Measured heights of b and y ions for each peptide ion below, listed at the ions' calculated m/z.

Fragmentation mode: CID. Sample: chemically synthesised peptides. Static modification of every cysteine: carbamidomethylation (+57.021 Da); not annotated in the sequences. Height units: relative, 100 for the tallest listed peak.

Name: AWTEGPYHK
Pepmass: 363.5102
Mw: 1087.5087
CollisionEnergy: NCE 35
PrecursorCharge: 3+
peak_mz: [258.124, 301.158, 416.203, 471.709, 509.243, 601.309]
int: [20, 10, 100, 7, 26, 3]
label: ["b2", "y5²⁺", "y7²⁺", "b8²⁺", "y8²⁺", "y5"]

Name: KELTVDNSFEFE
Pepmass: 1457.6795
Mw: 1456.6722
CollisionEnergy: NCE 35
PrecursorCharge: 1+
peak_mz: [571.240, 658.272, 686.372, 772.315, 800.415, 887.447, 986.410, 1034.515, 1087.458, 1163.558, 1200.542, 1310.626, 1329.584]
int: [10, 2, 40, 2, 8, 13, 3, 24, 3, 66, 5, 100, 3]
label: ["y4", "y5", "b6", "y6", "b7", "b8", "y8", "b9", "y9", "b10", "y10", "b11", "y11"]

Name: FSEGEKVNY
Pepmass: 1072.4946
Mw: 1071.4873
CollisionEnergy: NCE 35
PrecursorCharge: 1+
peak_mz: [421.172, 523.287, 550.214, 652.330, 678.309, 709.352, 777.378, 838.394, 891.421, 925.426]
int: [1, 13, 14, 2, 23, 14, 100, 8, 43, 3]
label: ["b4", "y4", "b5", "y5", "b6", "y6", "b7", "y7", "b8", "y8"]

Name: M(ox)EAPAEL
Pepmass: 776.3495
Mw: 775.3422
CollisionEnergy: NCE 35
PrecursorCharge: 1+
peak_mz: [261.145, 277.085, 348.122, 429.234, 445.175, 500.271, 516.212, 629.314, 645.255]
int: [3, 4, 16, 100, 4, 24, 17, 1, 71]
label: ["y2", "b2", "b3", "y4", "b4", "y5", "b5", "y6", "b6"]

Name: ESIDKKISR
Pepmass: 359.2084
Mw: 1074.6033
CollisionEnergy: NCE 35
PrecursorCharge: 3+
peak_mz: [188.121, 287.148, 316.216, 373.730, 375.235, 430.272, 445.193, 451.253, 473.788, 503.330]
int: [4, 4, 100, 40, 32, 15, 14, 2, 2, 19]
label: ["y3²⁺", "b5²⁺", "y5²⁺", "y6²⁺", "y3", "y7²⁺", "b4", "b8²⁺", "y8²⁺", "y4"]

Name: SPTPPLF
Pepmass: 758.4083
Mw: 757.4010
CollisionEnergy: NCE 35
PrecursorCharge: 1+
peak_mz: [376.223, 473.276, 574.324, 593.329]
int: [7, 100, 16, 13]
label: ["y3", "y4", "y5", "b6"]

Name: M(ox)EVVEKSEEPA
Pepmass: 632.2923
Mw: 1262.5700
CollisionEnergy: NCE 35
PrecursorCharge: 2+
peak_mz: [187.108, 277.085, 316.150, 376.154, 410.199, 445.193, 474.721, 475.222, 494.253, 532.225, 539.242, 587.768, 604.265, 660.320, 732.360, 789.362, 819.392, 888.431, 948.434, 987.499, 1077.477, 1116.542]
int: [20, 14, 3, 34, 2, 3, 2, 13, 1, 5, 6, 20, 15, 11, 3, 23, 2, 49, 12, 15, 100, 1]
label: ["y2", "b2", "y3", "b3", "b7²⁺", "y4", "b8²⁺", "b4", "y9²⁺", "y5", "b9²⁺", "b10²⁺", "b5", "y6", "b6", "y7", "b7", "y8", "b8", "y9", "b9", "y10"]